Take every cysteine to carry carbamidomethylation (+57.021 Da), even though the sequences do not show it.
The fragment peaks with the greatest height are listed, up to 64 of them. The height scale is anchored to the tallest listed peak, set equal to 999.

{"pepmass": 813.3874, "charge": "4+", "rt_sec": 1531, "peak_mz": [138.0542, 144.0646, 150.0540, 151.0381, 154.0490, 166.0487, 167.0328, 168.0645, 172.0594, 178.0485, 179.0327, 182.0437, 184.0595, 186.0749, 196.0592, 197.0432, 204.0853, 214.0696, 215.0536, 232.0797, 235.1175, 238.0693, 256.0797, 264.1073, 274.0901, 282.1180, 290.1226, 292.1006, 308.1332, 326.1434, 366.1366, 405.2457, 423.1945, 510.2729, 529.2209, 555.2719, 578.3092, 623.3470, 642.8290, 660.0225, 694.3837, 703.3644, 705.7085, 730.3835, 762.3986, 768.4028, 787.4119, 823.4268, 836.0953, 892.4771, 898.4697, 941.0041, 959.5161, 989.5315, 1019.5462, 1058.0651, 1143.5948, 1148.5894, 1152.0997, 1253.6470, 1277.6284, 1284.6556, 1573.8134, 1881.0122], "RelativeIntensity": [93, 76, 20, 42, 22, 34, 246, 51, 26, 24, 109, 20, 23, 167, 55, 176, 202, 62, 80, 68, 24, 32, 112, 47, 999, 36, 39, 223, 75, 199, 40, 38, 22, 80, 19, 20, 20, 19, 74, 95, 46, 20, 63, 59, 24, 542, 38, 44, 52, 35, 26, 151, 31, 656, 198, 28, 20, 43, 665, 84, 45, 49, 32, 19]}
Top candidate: STHPPPLPAKEEPVEALTFSR plus O-linked sugar of composition HexNAc1Hex1NeuAc2 (+947.323 Da), site not determined
Confidence: 0.90
Neutral mass: 3249.520 Da
Assigned peaks: y5 623.3470, y6 694.3837, y7 823.4268, y9 1019.5462, y10 1148.5894, y11 1277.6284, y12++ 703.3644, y14 1573.8134, y14++ 787.4119, y16++ 892.4771, y17 1881.0122, y17++ 941.0041, y18++ 989.5315, y18+++ 660.0225, y19++ 1058.0651, y19+++ 705.7085, b3 326.1434, b4 423.1945, b7 730.3835, b9 898.4697, b11++ 578.3092, b12 1284.6556, b12++ 642.8290, b3-H2O 308.1332, HexNAc fragment 138.0542, HexNAc fragment 144.0646, HexNAc-2H2O 168.0645, HexNAc-H2O 186.0749, HexNAc 204.0853, NeuAc-H2O 274.0901, NeuAc 292.1006, HexHexNAc 366.1366, Y0+++ 768.4028, Y1+++ 836.0953, Y0++ 1152.0997, Y1++ 1253.6470, internal HP 235.1175, internal PPPL 405.2457, internal PAKEE 555.2719

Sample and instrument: Taxonomy: Homo sapiens. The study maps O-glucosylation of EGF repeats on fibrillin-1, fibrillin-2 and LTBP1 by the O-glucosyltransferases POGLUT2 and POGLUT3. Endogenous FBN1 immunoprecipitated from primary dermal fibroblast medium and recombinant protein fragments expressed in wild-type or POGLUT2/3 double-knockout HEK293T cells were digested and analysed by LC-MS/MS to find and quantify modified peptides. Recorded for this sample: strain: HEK293T; material: recombinant protein purified from conditioned medium; genotype: wild type; protein: LTBP1. Proteolysis was carried out with trypsin. Tandem mass spectra were obtained on Q Exactive by means of HCD fragmentation.